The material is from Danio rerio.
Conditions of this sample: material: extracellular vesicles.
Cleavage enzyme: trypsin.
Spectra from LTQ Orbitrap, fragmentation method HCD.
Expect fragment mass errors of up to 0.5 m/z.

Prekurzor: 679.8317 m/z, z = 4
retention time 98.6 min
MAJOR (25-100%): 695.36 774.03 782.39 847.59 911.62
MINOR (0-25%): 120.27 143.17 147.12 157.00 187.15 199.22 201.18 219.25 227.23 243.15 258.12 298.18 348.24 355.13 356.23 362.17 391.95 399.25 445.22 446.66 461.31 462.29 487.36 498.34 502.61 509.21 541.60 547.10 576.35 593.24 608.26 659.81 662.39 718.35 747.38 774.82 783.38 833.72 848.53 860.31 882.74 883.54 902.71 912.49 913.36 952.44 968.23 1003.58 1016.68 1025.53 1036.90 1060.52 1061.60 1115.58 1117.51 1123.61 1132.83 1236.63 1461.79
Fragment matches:
y1 +K	147.12
y4 +M[+15.9949]NT	509.21
y5 +V	608.26
y6 +S	695.36
y6^2	348.24
y7 +S	782.39
y7^2	391.95
y9 +GL	952.44
b11^2	659.81
b13^2 +LD	774.03
b14^2 +F	847.59
b15^2 +A	882.74
b16^2 +G	911.62
b17^2 +L	968.23
b16-H2O^2	902.71
a2	219.25
F immonium	120.27
y7 iso1	783.38
ID: VFDSHISNRFDLDFAGLSSVM[+15.9949]NTK, probability 90%
Elemental formula: C119H182N32O39S | Precursor mass error: +0.5 ppm | Bond coverage: 10 of 23 | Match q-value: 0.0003 | Source protein: Apolipoprotein B-100 (apoba, A0A8N7T7N7) | Taxon: Danio rerio | Precursor neutral mass: 2715.298 Da | Order not shown by the fragments: V1-D11, L12-D13, M21-T23